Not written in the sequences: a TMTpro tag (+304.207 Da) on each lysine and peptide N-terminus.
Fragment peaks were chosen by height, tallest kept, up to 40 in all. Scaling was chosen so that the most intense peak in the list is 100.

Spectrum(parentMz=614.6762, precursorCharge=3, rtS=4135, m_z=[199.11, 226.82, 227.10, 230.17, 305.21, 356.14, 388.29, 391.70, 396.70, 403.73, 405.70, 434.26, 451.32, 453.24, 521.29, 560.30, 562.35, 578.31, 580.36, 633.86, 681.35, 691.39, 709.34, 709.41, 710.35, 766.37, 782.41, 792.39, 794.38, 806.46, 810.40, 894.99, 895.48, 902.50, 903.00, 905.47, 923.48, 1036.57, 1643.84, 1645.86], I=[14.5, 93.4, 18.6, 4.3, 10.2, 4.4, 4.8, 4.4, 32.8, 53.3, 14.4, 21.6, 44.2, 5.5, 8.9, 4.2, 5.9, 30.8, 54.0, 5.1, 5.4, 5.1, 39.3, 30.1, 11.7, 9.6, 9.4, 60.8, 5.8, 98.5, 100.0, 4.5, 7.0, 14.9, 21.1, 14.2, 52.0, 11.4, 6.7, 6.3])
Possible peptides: {"ESGMTLLPEEK": 0.99}
Mods: only the fixed ones
Molecular formula: C68[13C]14H138N14[15N]4O26S
Theoretical neutral mass: 1841.0101 Da
Error: -1.8 ppm
Bonds covered: 9 of 10
Neutral mass: 1841.007 Da
Ions assigned: 199.11 internal PE-CO; 227.10 internal PE; 305.21 tag ion; 356.14 internal PEE; 403.73 y4^2; 434.26 b1; 451.32 y1; 521.29 b2; 560.30 b3-H2O; 562.35 y2-H2O; 578.31 b3; 580.36 y2; 691.39 y3-H2O; 709.41 y3; 782.41 a5; 792.39 b5-H2O; 806.46 y4; 810.40 b5; 895.48 a6; 905.47 b6-H2O; 923.48 b6; 1036.57 b7

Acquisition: Digestion protease: trypsin. What were the spectra measured on? Orbitrap Fusion Lumos.